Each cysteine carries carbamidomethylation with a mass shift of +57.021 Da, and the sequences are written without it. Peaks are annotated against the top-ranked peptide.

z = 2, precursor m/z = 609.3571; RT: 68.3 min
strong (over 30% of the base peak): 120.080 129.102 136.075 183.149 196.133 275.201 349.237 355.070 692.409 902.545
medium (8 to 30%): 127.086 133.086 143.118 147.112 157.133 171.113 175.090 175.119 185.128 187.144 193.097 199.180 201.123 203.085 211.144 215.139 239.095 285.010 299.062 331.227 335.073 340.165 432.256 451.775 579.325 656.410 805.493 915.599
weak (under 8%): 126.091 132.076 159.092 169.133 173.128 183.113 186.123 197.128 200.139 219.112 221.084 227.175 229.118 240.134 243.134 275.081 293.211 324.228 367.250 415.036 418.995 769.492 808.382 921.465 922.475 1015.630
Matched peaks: 175.119: y1, 432.256: y4, 579.325: y5, 692.409: y6, 805.493: y7, 902.545: y8, 451.775: y8++, 1015.630: y9, 203.085: b2, 175.090: a2, 324.228: int(LPI), 120.080: imm. F
ID: AMLPIIFGSIR 99%
PTMs: none
Formula: C57H96N14O13S
Calculated monoisotopic mass: 1216.7002 Da
Error: -0.5 ppm
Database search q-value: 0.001
From protein: Signal peptide peptidase (spp, A7KX19)
Residues: 51-61
Organism: Drosophila melanogaster
Observed mass: 1216.700 Da
Termini: one end was not made by the enzyme
Order not shown by the fragments: A1-M2, G8-I10

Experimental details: Organism of origin: Drosophila melanogaster. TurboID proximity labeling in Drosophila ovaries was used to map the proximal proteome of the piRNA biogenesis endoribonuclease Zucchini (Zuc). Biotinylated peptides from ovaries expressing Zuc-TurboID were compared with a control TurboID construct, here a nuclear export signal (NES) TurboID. Conditions of this sample: material: ovary; genotype: transgenic Zucchini-TurboID; treatment: bait: Zucchini-TurboID; extract: streptavidin-enriched biotinylated peptides. Proteins were cut into peptides with trypsin. Instrument: Orbitrap Eclipse; fragmentation: HCD.